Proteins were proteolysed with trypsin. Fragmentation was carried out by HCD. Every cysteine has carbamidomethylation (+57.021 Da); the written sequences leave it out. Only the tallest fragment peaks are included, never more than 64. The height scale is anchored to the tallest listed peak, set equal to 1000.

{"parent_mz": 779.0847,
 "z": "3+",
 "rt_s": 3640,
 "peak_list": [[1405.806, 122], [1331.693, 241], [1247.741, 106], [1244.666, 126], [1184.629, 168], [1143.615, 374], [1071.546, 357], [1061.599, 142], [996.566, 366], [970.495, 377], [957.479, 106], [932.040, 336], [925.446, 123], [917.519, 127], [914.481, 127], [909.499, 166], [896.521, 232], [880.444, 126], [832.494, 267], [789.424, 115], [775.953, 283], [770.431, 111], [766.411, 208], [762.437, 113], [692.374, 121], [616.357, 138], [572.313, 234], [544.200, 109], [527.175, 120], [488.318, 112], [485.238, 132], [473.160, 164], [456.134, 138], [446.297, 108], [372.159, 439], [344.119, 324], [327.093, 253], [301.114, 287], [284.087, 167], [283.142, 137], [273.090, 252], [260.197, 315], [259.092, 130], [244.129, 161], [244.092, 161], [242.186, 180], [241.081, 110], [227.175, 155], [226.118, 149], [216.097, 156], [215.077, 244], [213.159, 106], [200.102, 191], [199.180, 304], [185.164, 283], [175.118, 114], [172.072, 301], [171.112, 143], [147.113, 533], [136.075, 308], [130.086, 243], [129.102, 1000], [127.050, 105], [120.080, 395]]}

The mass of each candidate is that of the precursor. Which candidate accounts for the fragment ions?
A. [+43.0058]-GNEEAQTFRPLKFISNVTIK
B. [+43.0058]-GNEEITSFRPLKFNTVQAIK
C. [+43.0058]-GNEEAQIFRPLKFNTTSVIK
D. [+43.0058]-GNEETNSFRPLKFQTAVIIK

[+43.0058]-GNEEAQIFRPLKFNTTSVIK, labeled C.

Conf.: 0.99
Peak labels:
m/z 120.08: immonium F
m/z 129.10: y_1-H2O
m/z 130.09: y_1-NH3
m/z 147.11: y_1
m/z 215.08: b_2
m/z 242.19: y_2-H2O
m/z 260.20: y_2
m/z 327.09: b_3-NH3
m/z 344.12: b_3
m/z 446.30: y_4
m/z 456.13: b_4-NH3
m/z 473.16: b_4
m/z 527.18: b_5-NH3
m/z 544.20: b_5
m/z 762.44: y_7
m/z 775.95: y_13²⁺
m/z 832.49: y_14²⁺
m/z 896.52: y_15²⁺
m/z 909.50: y_8
m/z 932.04: y_16²⁺
m/z 996.57: y_17²⁺
m/z 1247.74: y_11